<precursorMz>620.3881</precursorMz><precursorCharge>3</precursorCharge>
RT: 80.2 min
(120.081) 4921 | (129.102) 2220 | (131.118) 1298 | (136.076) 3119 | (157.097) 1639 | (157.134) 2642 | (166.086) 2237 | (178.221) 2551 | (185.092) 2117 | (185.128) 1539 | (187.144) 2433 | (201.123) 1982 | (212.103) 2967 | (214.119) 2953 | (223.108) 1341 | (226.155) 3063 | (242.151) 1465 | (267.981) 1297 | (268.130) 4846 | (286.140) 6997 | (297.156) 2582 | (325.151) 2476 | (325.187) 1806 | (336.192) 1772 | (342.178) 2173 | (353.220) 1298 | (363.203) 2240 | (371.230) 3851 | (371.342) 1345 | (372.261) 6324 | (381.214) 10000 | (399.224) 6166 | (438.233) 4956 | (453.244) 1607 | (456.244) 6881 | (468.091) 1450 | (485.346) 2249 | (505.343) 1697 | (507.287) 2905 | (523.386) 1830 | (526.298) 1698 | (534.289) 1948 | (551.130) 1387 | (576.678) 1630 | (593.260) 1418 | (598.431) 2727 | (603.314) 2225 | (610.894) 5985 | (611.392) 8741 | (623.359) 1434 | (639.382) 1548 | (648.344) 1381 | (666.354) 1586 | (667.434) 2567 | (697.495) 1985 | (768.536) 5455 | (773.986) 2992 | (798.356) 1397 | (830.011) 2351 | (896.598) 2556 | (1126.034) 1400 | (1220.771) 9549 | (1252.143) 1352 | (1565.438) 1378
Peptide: IAQGGVLPNIQAVLLPKK
Conf.: firm
Alternative assignments: -
Molecular formula: C86H151N23O22
Precursor error: +1.1 ppm
Precursor neutral mass: 1858.142 Da
Order taken from the database: I1-A2, G4-V6, P8-N9, P16-K18
Identified fragments:
(120.081) 4921 [unassigned] | (129.102) 2220 [y1-H2O+] | (131.118) 1298 [unassigned] | (136.076) 3119 [unassigned] | (157.097) 1639 [unassigned] | (157.134) 2642 [a2+] | (166.086) 2237 [unassigned] | (178.221) 2551 [unassigned] | (185.092) 2117 [unassigned] | (185.128) 1539 [b2+] | (187.144) 2433 [unassigned] | (201.123) 1982 [unassigned] | (212.103) 2967 [unassigned] | (214.119) 2953 [int. GGV] | (223.108) 1341 [unassigned] | (226.155) 3063 [unassigned] | (242.151) 1465 [unassigned] | (267.981) 1297 [unassigned] | (268.130) 4846 [unassigned] | (286.140) 6997 [unassigned] | (297.156) 2582 [unassigned] | (325.151) 2476 [unassigned] | (325.187) 1806 [int. LPN] | (336.192) 1772 [unassigned] | (342.178) 2173 [int. QGGV] | (353.220) 1298 [unassigned] | (363.203) 2240 [unassigned] | (371.230) 3851 [unassigned] | (371.342) 1345 [unassigned] | (372.261) 6324 [y3+] | (381.214) 10000 [unassigned] | (399.224) 6166 [unassigned] | (438.233) 4956 [unassigned] | (453.244) 1607 [int. PNIQ] | (456.244) 6881 [unassigned] | (468.091) 1450 [unassigned] | (485.346) 2249 [y4+] | (505.343) 1697 [y9++] | (507.287) 2905 [unassigned] | (523.386) 1830 [unassigned] | (526.298) 1698 [b6+] | (534.289) 1948 [unassigned] | (551.130) 1387 [unassigned] | (576.678) 1630 [unassigned] | (593.260) 1418 [unassigned] | (598.431) 2727 [y5+] | (603.314) 2225 [unassigned] | (610.894) 5985 [y11++] | (611.392) 8741 [a7+] | (623.359) 1434 [unassigned] | (639.382) 1548 [b7+] | (648.344) 1381 [unassigned] | (666.354) 1586 [unassigned] | (667.434) 2567 [y12++] | (697.495) 1985 [y6+] | (768.536) 5455 [y7+] | (773.986) 2992 [y15++] | (798.356) 1397 [unassigned] | (830.011) 2351 [unassigned] | (896.598) 2556 [y8+] | (1126.034) 1400 [unassigned] | (1220.771) 9549 [y11+] | (1252.143) 1352 [unassigned] | (1565.438) 1378 [unassigned]

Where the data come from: In terms of species, the sample is from Homo sapiens. Conditions of this sample: extract: HLA-I bound peptides (immunoprecipitation). The samples were not digested with a protease. Instrument: Orbitrap Fusion Lumos (fragmentation by HCD).